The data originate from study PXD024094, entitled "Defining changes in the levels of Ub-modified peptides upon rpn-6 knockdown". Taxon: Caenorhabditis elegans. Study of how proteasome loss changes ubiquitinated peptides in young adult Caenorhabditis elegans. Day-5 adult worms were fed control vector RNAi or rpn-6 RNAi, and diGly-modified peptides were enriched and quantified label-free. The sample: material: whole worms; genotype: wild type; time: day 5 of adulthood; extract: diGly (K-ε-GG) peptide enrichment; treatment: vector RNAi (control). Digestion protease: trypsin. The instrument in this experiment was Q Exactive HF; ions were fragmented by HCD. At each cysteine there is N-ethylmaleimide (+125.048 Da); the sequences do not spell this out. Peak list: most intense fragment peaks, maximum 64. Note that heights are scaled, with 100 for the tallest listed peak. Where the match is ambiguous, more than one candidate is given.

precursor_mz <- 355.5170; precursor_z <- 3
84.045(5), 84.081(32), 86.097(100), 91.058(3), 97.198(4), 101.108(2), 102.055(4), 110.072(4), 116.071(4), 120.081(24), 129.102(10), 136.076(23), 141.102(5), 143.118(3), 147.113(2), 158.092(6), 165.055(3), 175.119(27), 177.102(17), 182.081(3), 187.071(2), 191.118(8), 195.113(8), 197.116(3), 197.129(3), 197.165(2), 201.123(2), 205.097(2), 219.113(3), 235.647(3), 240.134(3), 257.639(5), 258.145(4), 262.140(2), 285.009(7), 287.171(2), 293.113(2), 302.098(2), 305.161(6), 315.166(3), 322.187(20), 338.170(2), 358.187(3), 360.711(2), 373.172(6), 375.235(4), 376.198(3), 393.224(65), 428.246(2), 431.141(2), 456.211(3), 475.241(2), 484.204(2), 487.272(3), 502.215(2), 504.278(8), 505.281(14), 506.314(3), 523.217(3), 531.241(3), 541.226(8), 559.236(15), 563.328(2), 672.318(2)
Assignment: KEDEGIAFR
Reliability: near certain, 99%
Modified residues: none
Elemental formula: C46H73N13O16
Intensity explained: 68%
Cleavages seen: 7 of 8
Source protein: Peroxiredoxin prdx-2 (prdx-2, A0A0K3AUJ9)
Location: 123-131
Protein's organism: Caenorhabditis elegans
Order taken from the database: K1-E2
Assigned peaks:
E-H2O immonium	84.045
K-NH3 immonium	84.081
L/I immonium	86.097
a1	101.108
E immonium	102.055
F immonium	120.081
y1-NH3	158.092
y1	175.119
internal-EG	187.071
internal-AF-CO	191.118
y3^2	197.116
internal-AF	219.113
b2-H2O	240.134
b2	258.145
internal-DEG	302.098
y2-NH3	305.161
y2	322.187
b3	373.172
y3-NH3	376.198
y3	393.224
internal-EDEG	431.141
b4-H2O	484.204
b4	502.215
a5	531.241
b5-H2O	541.226
b5	559.236
y5	563.328
b6	672.318